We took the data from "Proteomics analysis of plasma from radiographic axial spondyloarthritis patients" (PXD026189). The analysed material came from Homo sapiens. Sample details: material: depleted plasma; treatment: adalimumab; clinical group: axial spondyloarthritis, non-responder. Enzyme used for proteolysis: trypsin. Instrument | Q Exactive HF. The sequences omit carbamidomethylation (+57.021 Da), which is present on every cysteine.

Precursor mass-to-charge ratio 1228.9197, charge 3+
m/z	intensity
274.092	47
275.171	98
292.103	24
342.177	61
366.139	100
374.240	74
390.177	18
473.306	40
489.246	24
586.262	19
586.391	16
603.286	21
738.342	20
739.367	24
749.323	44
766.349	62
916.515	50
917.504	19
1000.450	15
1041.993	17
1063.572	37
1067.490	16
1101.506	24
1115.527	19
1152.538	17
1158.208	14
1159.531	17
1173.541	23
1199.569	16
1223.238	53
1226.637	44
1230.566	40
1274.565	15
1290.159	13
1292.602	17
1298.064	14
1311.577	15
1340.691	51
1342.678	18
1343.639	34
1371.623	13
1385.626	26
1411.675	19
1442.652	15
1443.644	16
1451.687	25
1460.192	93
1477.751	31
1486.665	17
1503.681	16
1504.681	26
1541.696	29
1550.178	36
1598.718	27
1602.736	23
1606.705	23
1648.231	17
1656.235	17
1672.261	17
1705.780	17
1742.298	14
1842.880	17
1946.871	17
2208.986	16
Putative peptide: NVQFNYPHTSVTDVTQN[Deamidated]NFHNYFGGSEIVVAGK
ID confidence: 45%
Next best: NVQFNYPHTSVTDVTQ[Deamidated]NNFHNYFGGSEIVVAGK - 25%; NVQFNYPHTSVTDVTQNN[Deamidated]FHNYFGGSEIVVAGK - 25%
From protein: Inter-alpha-trypsin inhibitor heavy chain H2 (ITIH2, P19823) | Observed mass: 3683.737 Da
Ion assignments (top candidate): y3 (275.17) | b3 (342.18) | y4 (374.24) | internal QFN (390.18) | y5 (473.31) | b4 (489.25) | b5-NH3 (586.26) | y6 (586.39) | b5 (603.29) | y14(2+) (739.37) | b6-NH3 (749.32) | b6 (766.35) | y10 (916.52) | b8 (1000.45) | y19(2+) (1041.99) | y11 (1063.57) | b9 (1101.51) | y22(2+) (1199.57) | p-NH3(3+) (1223.24) | y12 (1226.64) | y24(2+) (1292.60) | b22(2+) (1311.58) | y13 (1340.69) | b12-NH3 (1371.62) | y26(2+) (1411.68) | y27-NH3(2+) (1451.69) | y27(2+) (1460.19) | y14 (1477.75) | b13-NH3 (1486.67) | b13 (1503.68) | b13+i (1504.68) | b27-NH3(2+) (1541.70) | b27(2+) (1550.18) | b14 (1602.74) | b28(2+) (1606.71) | b29(2+) (1656.24) | y30(2+) (1672.26) | b30(2+) (1705.78) | b17 (1946.87)